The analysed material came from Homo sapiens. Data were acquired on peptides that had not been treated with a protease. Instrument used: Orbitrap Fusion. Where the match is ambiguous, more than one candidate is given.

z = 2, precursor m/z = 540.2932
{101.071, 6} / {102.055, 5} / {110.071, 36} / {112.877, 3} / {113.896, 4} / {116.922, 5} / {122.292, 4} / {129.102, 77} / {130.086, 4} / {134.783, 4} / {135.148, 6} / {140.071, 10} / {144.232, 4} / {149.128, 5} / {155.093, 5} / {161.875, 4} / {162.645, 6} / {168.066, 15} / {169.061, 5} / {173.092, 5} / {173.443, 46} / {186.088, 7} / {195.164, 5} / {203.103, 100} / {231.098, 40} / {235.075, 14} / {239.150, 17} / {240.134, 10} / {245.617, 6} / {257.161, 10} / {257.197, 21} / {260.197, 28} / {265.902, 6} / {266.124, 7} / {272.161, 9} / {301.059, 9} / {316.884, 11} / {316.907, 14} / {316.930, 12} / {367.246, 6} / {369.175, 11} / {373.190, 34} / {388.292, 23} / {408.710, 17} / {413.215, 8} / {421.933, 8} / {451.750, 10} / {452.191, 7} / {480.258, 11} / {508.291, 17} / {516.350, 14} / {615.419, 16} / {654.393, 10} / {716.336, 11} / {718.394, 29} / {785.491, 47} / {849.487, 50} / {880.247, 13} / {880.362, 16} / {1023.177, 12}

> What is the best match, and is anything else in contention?
TESM[Oxidation]VQKKL
ID confidence: high

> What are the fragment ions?
260.197 (y2), 388.292 (y3), 516.350 (y4), 615.419 (y5), 849.487 (y7), 231.098 (b2), 785.491 (y7-CH4SO), 203.103 (a2), 508.291 (p-CH4SO^2), 101.071 (Imm-Q), 102.055 (Imm-E)